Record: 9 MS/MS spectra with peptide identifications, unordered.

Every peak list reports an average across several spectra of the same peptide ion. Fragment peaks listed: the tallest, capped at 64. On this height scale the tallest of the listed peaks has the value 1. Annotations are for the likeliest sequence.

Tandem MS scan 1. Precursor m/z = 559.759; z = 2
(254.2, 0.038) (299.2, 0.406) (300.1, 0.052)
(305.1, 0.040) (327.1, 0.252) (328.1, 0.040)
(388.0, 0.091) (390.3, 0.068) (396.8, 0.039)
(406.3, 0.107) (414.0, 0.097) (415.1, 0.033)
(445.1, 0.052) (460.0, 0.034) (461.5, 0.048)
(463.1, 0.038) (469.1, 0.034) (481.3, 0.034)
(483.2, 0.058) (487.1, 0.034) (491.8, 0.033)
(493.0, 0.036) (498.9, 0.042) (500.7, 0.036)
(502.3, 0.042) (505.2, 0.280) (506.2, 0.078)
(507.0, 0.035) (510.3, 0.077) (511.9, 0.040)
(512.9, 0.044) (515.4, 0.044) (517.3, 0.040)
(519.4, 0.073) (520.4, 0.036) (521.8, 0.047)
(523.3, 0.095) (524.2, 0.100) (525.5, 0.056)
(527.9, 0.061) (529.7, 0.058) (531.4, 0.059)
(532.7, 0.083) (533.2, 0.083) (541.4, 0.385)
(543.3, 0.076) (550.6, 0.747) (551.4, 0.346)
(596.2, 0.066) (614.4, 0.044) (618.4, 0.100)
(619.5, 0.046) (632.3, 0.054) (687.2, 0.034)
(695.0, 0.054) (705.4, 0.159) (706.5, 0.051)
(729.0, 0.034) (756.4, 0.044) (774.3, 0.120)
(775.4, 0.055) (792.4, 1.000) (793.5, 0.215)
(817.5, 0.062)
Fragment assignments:
390.3: y3 +TNR
505.2: y4 +D
618.4: y5 +L
705.4: y6 +S
792.4: y7 +S
327.1: b2 +YY
614.4: b5 +SSL
774.3: y7-H2O
483.2: b4-H2O
596.2: b5-H2O
299.2: a2
550.6: precursor-H2O^2
506.2: y4 iso1
619.5: y5 iso1
706.5: y6 iso1
793.5: y7 iso1
ID: YYSSLDTNR
Confidence: secure
Could also be: -
Protein match: NTF2-related export protein 1 (nxt1, P0CAN8)
Residues: 15-23

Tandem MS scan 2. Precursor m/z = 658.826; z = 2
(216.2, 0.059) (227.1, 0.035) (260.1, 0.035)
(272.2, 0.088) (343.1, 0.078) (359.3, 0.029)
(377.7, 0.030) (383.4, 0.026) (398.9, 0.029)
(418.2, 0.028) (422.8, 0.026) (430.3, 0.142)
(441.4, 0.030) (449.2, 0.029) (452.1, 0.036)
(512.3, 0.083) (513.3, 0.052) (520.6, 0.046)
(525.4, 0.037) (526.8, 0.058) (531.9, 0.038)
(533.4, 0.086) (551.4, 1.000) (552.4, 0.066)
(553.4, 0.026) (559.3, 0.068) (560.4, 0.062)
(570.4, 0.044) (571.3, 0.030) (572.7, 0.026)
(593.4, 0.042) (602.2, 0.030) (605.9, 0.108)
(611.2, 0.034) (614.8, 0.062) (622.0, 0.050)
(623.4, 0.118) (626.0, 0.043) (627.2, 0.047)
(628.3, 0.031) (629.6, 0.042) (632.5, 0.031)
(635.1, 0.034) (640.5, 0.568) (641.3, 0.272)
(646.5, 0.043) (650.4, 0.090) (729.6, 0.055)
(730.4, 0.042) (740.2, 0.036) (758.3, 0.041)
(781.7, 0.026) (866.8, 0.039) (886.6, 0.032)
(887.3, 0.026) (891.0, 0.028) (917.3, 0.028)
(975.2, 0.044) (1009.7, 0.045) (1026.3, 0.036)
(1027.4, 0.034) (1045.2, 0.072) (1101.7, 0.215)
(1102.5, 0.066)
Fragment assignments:
272.2: y2 +PR
343.1: y3 +A
430.3: y4 +S
559.3: y5 +E
1101.7: y11
551.4: y11^2
216.2: b2 +TN
758.3: b8
887.3: b9 +E
570.4: b6-H2O
1102.5: y11 iso1
ID: TNPSSTAVESAPR
Confidence: secure
Could also be: -
Protein match: Probable sulfate permease C320.05 (SPCC320.05, O59782)
Residues: 529-541

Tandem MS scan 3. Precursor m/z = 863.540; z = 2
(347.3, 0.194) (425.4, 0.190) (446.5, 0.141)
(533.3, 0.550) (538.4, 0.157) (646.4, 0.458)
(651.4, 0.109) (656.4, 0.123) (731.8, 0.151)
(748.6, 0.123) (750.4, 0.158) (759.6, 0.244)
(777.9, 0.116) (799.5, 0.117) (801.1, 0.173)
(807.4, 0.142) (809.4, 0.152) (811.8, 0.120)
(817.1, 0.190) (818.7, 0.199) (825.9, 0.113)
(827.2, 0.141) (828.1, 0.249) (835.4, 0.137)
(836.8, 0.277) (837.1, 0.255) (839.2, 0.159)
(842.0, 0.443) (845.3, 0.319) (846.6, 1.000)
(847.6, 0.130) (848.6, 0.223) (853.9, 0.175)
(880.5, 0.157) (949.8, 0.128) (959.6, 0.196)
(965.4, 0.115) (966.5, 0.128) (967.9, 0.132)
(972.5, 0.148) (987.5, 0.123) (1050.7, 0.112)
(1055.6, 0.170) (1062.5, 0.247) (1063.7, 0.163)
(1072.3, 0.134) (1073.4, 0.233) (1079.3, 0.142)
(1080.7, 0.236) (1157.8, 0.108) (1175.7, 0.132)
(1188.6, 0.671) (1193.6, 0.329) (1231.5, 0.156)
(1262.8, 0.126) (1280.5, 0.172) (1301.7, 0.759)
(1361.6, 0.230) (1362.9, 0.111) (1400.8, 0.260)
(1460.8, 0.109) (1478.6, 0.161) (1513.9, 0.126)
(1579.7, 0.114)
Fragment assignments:
347.3: y3 +VTK
446.5: y4 +V
533.3: y5 +S
646.4: y6 +L
759.6: y7 +I
846.6: y8 +S
959.6: y9 +I
1073.4: y10 +N
1188.6: y11 +D
1301.7: y12 +I
651.4: y12^2
1400.8: y13 +V
1513.9: y14 +L
425.4: b4
538.4: b5 +I
880.5: b8 +DNI
1080.7: b10 +SI
1193.6: b11 +L
1055.6: y10-H2O
750.4: b7-NH3
1062.5: b10-H2O
1175.7: b11-H2O
1262.8: b12-H2O
1362.9: b13-NH3
1460.8: b14-H2O
847.6: y8 iso1
1063.7: b10-H2O iso1
ID: VLLVIDNISILSVVTK
Confidence: secure
Could also be: -
Protein match: Small ribosomal subunit protein mS29 (rsm23, O59677)
Residues: 330-345

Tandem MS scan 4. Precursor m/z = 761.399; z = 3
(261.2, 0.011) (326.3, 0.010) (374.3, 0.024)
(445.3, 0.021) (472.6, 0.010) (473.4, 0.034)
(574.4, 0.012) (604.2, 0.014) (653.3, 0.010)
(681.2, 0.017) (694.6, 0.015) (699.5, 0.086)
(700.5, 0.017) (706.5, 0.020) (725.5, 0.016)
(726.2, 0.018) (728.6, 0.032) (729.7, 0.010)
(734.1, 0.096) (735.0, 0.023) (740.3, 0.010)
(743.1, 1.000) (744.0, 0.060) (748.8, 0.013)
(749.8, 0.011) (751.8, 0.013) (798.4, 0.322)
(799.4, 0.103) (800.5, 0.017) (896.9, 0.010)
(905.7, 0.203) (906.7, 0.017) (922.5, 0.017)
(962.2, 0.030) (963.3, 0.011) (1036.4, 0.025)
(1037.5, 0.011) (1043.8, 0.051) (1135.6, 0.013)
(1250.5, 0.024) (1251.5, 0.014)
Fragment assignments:
1036.4: y9
1135.6: y10 +V
1250.5: y11 +D
743.1: y13^2 +PH
905.7: y16^2 +PLD
962.2: y17^2 +L
1043.8: y18^2 +Y
728.6: y19^3 +P
473.4: b4
798.4: b7 +PLD
734.1: y13-H2O^2
445.3: a4
799.4: b7 iso1
1037.5: y9 iso1
1251.5: y11 iso1
ID: VPYLPLDPHDVNSEYAAIIR
Confidence: secure
Could also be: -
Protein match: 2-isopropylmalate synthase (leu3, O59736)
Residues: 379-398

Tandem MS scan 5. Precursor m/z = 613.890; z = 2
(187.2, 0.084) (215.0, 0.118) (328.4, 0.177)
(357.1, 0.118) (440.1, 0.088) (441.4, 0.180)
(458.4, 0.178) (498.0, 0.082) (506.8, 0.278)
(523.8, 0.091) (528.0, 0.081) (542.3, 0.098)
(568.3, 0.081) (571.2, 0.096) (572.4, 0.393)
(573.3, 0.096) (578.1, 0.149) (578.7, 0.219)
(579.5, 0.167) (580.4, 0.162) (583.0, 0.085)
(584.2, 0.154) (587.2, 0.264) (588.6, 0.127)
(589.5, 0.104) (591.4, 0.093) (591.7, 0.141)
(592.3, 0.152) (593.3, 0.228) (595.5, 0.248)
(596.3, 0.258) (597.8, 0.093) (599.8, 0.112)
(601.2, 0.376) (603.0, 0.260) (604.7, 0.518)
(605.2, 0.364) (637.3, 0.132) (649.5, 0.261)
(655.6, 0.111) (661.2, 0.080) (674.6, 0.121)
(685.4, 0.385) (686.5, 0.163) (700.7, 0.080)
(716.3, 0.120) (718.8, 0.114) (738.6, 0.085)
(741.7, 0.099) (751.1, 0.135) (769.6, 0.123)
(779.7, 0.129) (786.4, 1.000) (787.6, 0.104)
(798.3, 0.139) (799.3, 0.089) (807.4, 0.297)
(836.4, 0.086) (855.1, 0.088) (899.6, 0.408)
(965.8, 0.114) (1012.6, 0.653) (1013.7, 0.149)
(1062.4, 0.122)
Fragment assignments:
458.4: y4
572.4: y5 +N
685.4: y6 +I
786.4: y7 +T
899.6: y8 +I
1012.6: y9 +L
215.0: b2 +TI
328.4: b3 +L
441.4: b4 +I
542.3: b5 +T
655.6: b6 +I
769.6: b7 +N
187.2: a2
604.7: precursor-H2O^2
573.3: y5 iso1
686.5: y6 iso1
787.6: y7 iso1
1013.7: y9 iso1
ID: TILITINPTLK
Confidence: secure
Could also be: -
Protein match: Chromosome transmission fidelity protein 18 (ctf18, Q9USQ1)
Residues: 785-795

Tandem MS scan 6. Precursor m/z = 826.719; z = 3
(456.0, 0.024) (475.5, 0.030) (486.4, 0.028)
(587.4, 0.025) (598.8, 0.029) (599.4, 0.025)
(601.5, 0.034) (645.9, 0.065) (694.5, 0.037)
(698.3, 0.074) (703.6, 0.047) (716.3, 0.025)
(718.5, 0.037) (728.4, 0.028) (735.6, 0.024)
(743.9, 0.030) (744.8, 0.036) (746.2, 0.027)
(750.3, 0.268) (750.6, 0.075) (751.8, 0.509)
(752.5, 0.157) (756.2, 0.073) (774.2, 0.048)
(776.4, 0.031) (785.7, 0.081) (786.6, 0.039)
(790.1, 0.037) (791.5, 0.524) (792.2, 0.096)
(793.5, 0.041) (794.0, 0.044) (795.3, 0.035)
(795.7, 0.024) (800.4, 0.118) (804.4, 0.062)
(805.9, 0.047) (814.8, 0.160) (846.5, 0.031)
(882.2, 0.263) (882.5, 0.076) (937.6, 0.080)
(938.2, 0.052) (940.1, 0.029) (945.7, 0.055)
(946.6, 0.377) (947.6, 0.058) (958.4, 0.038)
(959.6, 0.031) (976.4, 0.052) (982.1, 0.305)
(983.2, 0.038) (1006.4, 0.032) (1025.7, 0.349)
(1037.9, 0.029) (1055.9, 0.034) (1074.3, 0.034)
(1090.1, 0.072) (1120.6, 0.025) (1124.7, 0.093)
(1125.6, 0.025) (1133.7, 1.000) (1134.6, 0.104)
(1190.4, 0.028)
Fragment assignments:
846.5: y6
645.9: y10^2
751.8: y12^2 +PD
882.2: y14^2 +LF
946.6: y15^2 +E
982.1: y16^2 +A
1025.7: y17^2 +S
1090.1: y18^2 +E
1133.7: y19^2 +S
587.4: b6
716.3: b7 +E
976.4: b9 +LF
1124.7: y19-H2O^2
698.3: b7-H2O
ID: VLSESAELFPDSEEVQNEYHR
Confidence: secure
Could also be: -
Protein match: High-affinity glucose transporter ght2 (ght2, O74969)
Residues: 222-242

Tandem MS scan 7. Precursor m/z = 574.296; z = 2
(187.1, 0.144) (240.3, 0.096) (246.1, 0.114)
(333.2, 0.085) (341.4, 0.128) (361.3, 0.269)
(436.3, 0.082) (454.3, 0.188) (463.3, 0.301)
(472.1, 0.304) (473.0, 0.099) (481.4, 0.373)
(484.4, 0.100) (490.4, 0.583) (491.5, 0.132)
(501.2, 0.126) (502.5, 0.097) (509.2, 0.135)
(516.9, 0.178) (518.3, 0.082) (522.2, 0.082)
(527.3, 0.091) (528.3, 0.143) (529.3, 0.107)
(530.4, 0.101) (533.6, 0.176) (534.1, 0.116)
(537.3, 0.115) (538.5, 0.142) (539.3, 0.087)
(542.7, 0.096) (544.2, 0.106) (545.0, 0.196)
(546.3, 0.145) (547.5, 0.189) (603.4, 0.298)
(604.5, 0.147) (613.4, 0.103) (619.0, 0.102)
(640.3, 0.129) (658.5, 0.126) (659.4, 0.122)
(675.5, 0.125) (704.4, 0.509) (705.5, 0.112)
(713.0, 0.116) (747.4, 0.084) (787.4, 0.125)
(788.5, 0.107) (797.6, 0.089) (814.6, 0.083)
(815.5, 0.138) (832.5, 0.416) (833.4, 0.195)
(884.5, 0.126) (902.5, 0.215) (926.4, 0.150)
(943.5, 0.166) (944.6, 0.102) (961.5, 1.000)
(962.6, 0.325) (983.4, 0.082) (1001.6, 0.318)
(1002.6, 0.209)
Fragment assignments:
246.1: y2 +VK
361.3: y3 +D
490.4: y4 +E
603.4: y5 +I
704.4: y6 +T
832.5: y7 +Q
961.5: y8 +E
481.4: y8^2
187.1: b2 +SV
658.5: b6
787.4: b7 +E
902.5: b8 +D
1001.6: b9 +V
815.5: y7-NH3
943.5: y8-H2O
527.3: b5-H2O
528.3: b5-NH3
640.3: b6-H2O
884.5: b8-H2O
491.5: y4 iso1
604.5: y5 iso1
705.5: y6 iso1
833.4: y7 iso1
944.6: y8-H2O iso1
962.6: y8 iso1
1002.6: b9 iso1
ID: SVEQTIEDVK
Confidence: secure
Could also be: -
Protein match: Meiotically up-regulated gene 157 protein (mug157, Q10449)
Residues: 63-72

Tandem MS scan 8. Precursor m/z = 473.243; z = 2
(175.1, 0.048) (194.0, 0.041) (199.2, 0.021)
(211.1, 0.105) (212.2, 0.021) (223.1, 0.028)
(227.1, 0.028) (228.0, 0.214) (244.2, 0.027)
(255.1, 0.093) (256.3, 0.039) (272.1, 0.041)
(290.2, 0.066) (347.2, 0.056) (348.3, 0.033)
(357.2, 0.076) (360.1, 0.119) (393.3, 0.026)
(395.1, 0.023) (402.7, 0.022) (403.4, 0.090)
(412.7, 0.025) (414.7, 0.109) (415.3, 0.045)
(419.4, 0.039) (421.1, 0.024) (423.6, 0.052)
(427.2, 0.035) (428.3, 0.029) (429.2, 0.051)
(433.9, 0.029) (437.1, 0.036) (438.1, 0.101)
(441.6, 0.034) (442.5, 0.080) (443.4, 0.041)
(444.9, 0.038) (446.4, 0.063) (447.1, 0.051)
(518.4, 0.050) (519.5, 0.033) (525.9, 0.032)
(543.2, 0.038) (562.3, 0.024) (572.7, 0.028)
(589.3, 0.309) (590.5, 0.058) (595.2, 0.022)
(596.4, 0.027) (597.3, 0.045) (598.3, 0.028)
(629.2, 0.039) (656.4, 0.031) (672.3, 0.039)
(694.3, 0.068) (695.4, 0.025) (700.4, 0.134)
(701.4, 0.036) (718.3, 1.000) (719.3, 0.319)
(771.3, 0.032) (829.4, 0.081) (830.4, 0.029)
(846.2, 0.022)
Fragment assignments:
175.1: y1 +R
290.2: y2 +D
403.4: y3 +I
589.3: y4 +W
718.3: y5 +E
360.1: y5^2
228.0: b2 +VQ
357.2: b3 +E
543.2: b4 +W
656.4: b5 +I
771.3: b6 +D
272.1: y2-H2O
700.4: y5-H2O
829.4: y6-NH3
414.7: y6-H2O^2
211.1: b2-NH3
719.3: y5 iso1
830.4: y6-NH3 iso1
ID: VQEWIDR
Confidence: secure
Could also be: -
Protein match: Large ribosomal subunit protein uL15m (mrpl10, Q9Y7M5)
Residues: 114-120

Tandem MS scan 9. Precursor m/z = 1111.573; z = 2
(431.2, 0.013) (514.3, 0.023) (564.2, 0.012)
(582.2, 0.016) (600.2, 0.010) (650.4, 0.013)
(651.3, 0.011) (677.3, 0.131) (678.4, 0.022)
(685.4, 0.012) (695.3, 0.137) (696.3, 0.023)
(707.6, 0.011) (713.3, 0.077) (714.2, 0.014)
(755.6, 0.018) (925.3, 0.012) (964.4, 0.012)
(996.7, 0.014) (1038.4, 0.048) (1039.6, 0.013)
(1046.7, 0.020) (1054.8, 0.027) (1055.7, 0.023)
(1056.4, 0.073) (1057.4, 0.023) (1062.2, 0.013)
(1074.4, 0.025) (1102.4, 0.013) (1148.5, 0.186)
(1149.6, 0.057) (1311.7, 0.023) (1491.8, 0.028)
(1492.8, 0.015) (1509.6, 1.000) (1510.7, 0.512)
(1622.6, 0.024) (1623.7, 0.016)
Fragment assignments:
1148.5: y12
1311.7: y13 +Y
1509.6: y15 +PT
1622.6: y16 +I
713.3: b6
1074.4: b9 +PTY
1491.8: y15-H2O
695.3: b6-H2O
1056.4: b9-H2O
696.3: b6-H2O iso1
714.2: b6 iso1
1057.4: b9-H2O iso1
1149.6: y12 iso1
1510.7: y15 iso1
1623.7: y16 iso1
ID: YAYTTIPTYPSGSIGFVVASK
Confidence: probable
Could also be: -
Protein match: Spermidine synthase (SPBC12C2.07c, Q09741)
Residues: 228-248

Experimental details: Biological source: Schizosaccharomyces pombe. Note that fragmentation was by CID. Fragments were measured at unit resolution, so match them within 0.5 m/z.